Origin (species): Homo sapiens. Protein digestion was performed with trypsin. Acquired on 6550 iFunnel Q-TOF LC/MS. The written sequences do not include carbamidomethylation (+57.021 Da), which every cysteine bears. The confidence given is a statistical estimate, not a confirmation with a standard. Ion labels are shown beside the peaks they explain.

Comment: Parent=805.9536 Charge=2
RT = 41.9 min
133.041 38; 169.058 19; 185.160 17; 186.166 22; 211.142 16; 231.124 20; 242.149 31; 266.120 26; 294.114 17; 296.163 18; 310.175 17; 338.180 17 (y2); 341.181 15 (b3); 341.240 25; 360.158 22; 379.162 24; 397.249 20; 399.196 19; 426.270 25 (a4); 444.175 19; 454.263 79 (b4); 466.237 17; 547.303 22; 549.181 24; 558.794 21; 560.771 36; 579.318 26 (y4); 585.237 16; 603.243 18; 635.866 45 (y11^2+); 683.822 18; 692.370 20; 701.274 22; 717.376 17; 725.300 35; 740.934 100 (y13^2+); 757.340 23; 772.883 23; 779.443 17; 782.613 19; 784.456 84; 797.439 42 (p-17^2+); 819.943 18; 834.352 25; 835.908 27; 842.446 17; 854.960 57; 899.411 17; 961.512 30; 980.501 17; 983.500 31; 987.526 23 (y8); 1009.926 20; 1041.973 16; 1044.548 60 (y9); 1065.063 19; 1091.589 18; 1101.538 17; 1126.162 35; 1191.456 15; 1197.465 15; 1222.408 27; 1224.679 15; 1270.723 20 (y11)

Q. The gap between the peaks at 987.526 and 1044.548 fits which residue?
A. The separation is 57.022, consistent with glycine (G) at residue mass 57.021.

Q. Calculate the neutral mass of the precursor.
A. 1609.893 Da, found by subtracting 1.00728 from the m/z and multiplying the difference by 2.

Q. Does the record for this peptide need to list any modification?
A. Modified: yes (carbamylation on the N-terminus).

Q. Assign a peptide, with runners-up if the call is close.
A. [Carbamyl]-SPILLGSLAHQIYR
Assignment confidence: probable

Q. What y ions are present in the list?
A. y2, y4, y8, y9, y11 and y13.

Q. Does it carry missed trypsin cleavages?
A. None.